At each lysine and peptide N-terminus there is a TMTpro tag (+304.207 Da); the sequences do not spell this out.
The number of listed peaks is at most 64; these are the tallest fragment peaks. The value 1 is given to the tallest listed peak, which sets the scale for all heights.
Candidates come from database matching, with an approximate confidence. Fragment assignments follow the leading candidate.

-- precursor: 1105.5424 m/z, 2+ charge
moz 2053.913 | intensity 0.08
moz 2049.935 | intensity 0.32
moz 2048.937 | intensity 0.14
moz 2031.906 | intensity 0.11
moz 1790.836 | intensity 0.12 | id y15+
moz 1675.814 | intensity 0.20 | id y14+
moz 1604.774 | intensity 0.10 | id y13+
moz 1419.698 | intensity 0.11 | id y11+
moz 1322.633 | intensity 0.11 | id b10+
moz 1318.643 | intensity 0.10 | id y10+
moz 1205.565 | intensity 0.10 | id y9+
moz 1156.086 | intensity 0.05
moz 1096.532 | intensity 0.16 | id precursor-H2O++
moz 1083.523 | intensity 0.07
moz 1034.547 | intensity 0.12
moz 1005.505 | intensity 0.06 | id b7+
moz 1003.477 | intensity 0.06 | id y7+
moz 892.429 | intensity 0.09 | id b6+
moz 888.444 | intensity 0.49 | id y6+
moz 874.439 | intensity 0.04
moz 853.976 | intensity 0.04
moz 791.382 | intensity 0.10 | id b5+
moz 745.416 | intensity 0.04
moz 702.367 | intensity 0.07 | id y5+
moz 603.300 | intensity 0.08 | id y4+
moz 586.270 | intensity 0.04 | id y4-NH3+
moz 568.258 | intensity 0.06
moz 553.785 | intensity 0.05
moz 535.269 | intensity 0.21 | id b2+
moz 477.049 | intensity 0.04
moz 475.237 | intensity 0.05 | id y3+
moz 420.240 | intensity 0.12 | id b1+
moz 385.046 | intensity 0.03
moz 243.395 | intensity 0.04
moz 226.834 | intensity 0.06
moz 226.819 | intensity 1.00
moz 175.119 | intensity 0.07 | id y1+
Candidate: DDAGQTLTTDWVQWNR (prob. 99%)
Elemental formula: C90[13C]7H145N25[15N]2O32; Error: -1.0 ppm; Explained intensity: 52%; Bond coverage: 12 of 15; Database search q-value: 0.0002; Neutral mass: 2209.070 Da

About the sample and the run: The enzyme used for digestion was trypsin. Mass spectrometer: Orbitrap Fusion Lumos.